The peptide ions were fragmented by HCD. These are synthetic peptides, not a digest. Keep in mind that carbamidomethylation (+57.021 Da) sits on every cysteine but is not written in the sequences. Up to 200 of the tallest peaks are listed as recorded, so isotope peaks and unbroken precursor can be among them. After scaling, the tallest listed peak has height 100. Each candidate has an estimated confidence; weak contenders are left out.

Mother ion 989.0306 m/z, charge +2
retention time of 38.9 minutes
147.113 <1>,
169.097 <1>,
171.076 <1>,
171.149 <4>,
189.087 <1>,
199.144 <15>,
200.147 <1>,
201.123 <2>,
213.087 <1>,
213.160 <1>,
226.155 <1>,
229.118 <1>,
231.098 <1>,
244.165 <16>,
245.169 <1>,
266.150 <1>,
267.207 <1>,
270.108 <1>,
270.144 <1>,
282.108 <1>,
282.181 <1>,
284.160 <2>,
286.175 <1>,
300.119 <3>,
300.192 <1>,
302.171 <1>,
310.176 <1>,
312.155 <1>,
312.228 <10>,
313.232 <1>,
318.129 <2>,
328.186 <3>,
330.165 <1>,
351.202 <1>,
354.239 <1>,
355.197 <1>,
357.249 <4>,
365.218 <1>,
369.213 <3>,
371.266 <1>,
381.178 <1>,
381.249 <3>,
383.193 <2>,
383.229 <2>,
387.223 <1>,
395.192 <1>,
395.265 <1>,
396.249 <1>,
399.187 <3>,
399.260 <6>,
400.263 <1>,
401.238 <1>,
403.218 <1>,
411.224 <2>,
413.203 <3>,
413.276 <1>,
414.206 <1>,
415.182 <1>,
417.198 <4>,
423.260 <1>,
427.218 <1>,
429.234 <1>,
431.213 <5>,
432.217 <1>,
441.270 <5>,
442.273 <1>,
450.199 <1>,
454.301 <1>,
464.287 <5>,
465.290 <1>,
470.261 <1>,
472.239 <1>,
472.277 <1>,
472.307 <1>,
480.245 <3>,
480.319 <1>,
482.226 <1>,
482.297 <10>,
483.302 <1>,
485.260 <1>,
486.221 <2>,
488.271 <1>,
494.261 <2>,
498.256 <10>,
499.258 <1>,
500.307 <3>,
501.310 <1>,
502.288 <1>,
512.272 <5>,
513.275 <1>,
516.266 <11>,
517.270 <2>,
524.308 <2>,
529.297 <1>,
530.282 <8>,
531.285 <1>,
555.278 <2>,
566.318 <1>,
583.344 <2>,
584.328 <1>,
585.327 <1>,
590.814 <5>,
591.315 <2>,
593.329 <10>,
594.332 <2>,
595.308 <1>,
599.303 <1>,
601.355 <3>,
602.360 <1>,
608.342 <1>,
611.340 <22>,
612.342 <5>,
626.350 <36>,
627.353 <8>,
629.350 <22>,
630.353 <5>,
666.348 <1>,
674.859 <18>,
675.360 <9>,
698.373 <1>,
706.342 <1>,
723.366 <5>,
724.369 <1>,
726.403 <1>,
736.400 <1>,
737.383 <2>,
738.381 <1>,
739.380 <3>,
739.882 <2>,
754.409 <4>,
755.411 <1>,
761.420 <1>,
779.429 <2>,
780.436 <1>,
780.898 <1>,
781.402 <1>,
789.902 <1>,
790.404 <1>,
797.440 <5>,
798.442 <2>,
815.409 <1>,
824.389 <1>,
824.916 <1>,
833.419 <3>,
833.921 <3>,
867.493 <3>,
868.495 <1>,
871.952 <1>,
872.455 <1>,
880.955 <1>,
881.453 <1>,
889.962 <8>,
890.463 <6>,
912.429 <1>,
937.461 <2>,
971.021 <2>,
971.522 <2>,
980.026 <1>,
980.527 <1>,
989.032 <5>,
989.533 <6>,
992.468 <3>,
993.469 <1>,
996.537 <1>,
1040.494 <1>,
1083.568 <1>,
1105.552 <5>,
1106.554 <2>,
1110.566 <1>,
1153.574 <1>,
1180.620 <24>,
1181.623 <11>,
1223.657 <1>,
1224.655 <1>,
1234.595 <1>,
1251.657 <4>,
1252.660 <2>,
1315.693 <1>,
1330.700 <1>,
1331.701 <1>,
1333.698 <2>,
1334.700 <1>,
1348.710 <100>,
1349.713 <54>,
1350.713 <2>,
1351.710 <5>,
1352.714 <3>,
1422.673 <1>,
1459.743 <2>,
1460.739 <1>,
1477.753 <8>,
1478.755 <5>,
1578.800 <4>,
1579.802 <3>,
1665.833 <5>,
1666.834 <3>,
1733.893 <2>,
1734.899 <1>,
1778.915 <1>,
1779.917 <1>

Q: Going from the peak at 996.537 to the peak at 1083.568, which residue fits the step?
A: The separation is 87.031, consistent with serine (S) at residue mass 87.032.

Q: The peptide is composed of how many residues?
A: 19 residues long.

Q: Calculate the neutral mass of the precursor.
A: In daltons, 1976.047, from (m/z − 1.00728) × 2.

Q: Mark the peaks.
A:
* 147.11 = y1
* 244.17 = y2
* 357.25 = y3
* 472.28 = y4
* 529.30 = y5
* 626.35 = y6
* 754.41 = y7
* 867.49 = y8
* 996.54 = y9
* 1083.57 = y10
* 1180.62 = y11
* 590.81 = y11(2+)
* 1251.66 = y12
* 1348.71 = y13
* 674.86 = y13(2+)
* 1477.75 = y14
* 739.38 = y14(2+)
* 1578.80 = y15
* 789.90 = y15(2+)
* 1665.83 = y16
* 833.42 = y16(2+)
* 1778.92 = y17
* 889.96 = y17(2+)
* 199.14 = b2
* 312.23 = b3
* 399.26 = b4
* 500.31 = b5
* 629.35 = b6
* 726.40 = b7
* 797.44 = b8
* 1110.57 = b11
* 1223.66 = b12
* 1351.71 = b13
* 1733.89 = b17
* 226.16 = y2-18
* 512.27 = y5-17
* 608.34 = y6-18
* 736.40 = y7-18
* 737.38 = y7-17
* 1330.70 = y13-18
* 666.35 = y13-17(2+)
* 1459.74 = y14-18
* 780.90 = y15-18(2+)
* 880.96 = y17-18(2+)
* 381.25 = b4-18
* 482.30 = b5-18
* 611.34 = b6-18
* 779.43 = b8-18
* 1333.70 = b13-18
* 171.15 = a2
* 371.27 = a4
* 601.36 = a6
* 980.03 = prec-18(2+)
* 989.03 = prec(2+)
* 169.10 = internal-PA
* 171.08 = internal-ST-18
* 189.09 = internal-ST
* 201.12 = internal-IS
* 213.09 = internal-TE-18
* 213.16 = internal-VI
* 229.12 = internal-DI
* 231.10 = internal-TE
* 266.15 = internal-PAP
* 270.11 = internal-PGD
* 282.18 = internal-VIS-18
* 284.16 = internal-IST-18
* 300.12 = internal-STE-18
* 300.19 = internal-VIS
* 302.17 = internal-IST
* 312.16 = internal-SEL-18
* 318.13 = internal-STE
* 330.17 = internal-SEL
* 383.19 = internal-PGDI
* 395.19 = internal-EPAP
* 399.19 = internal-TEPA
* 401.24 = internal-VIST
* 415.18 = internal-STEP
* 427.22 = internal-PSEL
* 431.21 = internal-ISTE
* 480.25 = internal-PGDIP
* 482.23 = internal-PAPSE
* 555.28 = internal-PSELQ
* 595.31 = internal-PAPSEL
* 200.15 = b2+i
* 245.17 = y2+i
* 313.23 = b3+i
* 400.26 = b4+i
* 432.22 = internal-ISTE+i
* 483.30 = b5-18+i
* 501.31 = b5+i
* 513.28 = y5-17+i
* 591.32 = y11(2+)+i
* 602.36 = a6+i
* 612.34 = b6-18+i
* 627.35 = y6+i
* 630.35 = b6+i
* 675.36 = y13(2+)+i
* 738.38 = y7-17+i
* 739.88 = y14(2+)+i
* 755.41 = y7+i
* 780.44 = b8-18+i
* 781.40 = y15-18(2+)+i
* 790.40 = y15(2+)+i
* 798.44 = b8+i
* 833.92 = y16(2+)+i
* 868.50 = y8+i
* 881.45 = y17-18(2+)+i
* 890.46 = y17(2+)+i
* 980.53 = prec-18(2+)+i
* 989.53 = prec(2+)+i
* 1181.62 = y11+i
* 1224.66 = b12+i
* 1252.66 = y12+i
* 1331.70 = y13-18+i
* 1334.70 = b13-18+i
* 1349.71 = y13+i
* 1350.71 = y13+2i
* 1352.71 = b13+i
* 1460.74 = y14-18+i
* 1478.76 = y14+i
* 1579.80 = y15+i
* 1666.83 = y16+i
* 1734.90 = b17+i
* 1779.92 = y17+i

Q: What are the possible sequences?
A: VVISTEPAPSELQPGDIPK, 0.99